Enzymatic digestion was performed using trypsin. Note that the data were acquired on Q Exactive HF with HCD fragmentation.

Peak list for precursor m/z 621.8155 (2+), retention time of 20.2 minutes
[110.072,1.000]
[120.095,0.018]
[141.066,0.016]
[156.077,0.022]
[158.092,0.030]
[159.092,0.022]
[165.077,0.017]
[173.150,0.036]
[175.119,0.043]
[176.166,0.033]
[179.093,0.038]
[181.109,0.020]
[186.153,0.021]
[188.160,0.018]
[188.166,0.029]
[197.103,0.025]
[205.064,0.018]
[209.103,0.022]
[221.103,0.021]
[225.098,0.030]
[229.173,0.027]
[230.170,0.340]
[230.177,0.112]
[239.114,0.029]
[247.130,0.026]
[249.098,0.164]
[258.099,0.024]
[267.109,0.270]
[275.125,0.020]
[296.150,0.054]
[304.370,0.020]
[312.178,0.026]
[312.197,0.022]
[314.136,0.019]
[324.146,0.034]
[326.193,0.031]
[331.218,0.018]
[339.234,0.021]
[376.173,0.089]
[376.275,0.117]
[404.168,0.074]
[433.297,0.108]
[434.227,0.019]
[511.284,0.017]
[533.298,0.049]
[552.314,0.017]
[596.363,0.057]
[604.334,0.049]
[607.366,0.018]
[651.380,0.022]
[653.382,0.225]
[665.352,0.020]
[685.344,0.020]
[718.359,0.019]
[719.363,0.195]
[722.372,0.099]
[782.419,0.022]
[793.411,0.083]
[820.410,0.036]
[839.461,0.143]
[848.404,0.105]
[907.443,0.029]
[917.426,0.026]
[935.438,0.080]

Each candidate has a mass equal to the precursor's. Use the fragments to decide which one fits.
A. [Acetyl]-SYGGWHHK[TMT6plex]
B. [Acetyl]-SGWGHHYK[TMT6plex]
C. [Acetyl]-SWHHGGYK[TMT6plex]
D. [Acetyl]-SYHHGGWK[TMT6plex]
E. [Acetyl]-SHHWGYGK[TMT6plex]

The answer is E. b and y ions matched in the spectrum: 1 for A, 1 for B, 3 for C, 1 for D and 7 for E.

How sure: very strong
Peak annotations:
mz,ion
110.072,imm(H)
159.092,imm(W)
230.170,tag ion
239.114,a2
247.130,int HH-CO
249.098,b2-H2O
267.109,b2
275.125,int HH
296.150,int HW-CO
324.146,int HW
376.173,a3
376.275,y1
404.168,b3
433.297,y2
596.363,y3
653.382,y4
839.461,y5